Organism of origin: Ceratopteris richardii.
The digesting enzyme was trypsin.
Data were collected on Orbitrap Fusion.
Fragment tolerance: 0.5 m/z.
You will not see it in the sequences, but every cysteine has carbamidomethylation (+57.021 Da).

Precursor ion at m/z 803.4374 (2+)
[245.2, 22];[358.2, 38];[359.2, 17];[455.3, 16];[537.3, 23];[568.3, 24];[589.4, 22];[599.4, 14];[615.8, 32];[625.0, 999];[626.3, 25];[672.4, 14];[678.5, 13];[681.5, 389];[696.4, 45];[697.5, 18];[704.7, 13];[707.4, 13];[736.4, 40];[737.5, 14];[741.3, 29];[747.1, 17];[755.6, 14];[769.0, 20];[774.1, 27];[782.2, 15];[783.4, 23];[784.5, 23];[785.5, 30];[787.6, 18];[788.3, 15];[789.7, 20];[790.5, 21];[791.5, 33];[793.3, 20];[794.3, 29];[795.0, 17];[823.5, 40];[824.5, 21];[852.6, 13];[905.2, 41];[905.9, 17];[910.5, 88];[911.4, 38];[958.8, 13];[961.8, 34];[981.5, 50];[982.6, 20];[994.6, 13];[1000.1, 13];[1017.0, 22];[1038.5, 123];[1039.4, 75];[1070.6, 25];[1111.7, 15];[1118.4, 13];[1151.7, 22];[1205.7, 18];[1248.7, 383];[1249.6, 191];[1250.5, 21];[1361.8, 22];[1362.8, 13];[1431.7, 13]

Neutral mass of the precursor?
A neutral mass of 1604.860 Da follows from (m/z − 1.00728) × 2.

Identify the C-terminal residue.
Residue: arginine (R).

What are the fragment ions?
589.4 y5 | 736.4 y6 +F | 823.5 y7 +S | 910.5 y8 +S | 981.5 y9 +A | 1038.5 y10 +G | 1151.7 y11 +I | 1248.7 y12 +P | 625.0 y12++ | 1361.8 y13 +L | 681.5 y13++ | 245.2 b2 +MI | 358.2 b3 +L | 455.3 b4 +P | 568.3 b5 +I | 696.4 b7 +GA | 783.4 b8 +S | 1431.7 b14 | 615.8 y12-H2O++ | 697.5 b7 iso1 | 737.5 y6 iso1 | 824.5 y7 iso1 | 911.4 y8 iso1 | 982.6 y9 iso1 | 1039.4 y10 iso1 | 1249.6 y12 iso1 | 1362.8 y13 iso1

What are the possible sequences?
#1 MILPIGASSFTEALR - almost certain

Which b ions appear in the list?
b2, b3, b4, b5, b7, b8 and b14.

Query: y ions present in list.
y5, y6, y7, y8, y9, y10, y11, y12 and y13.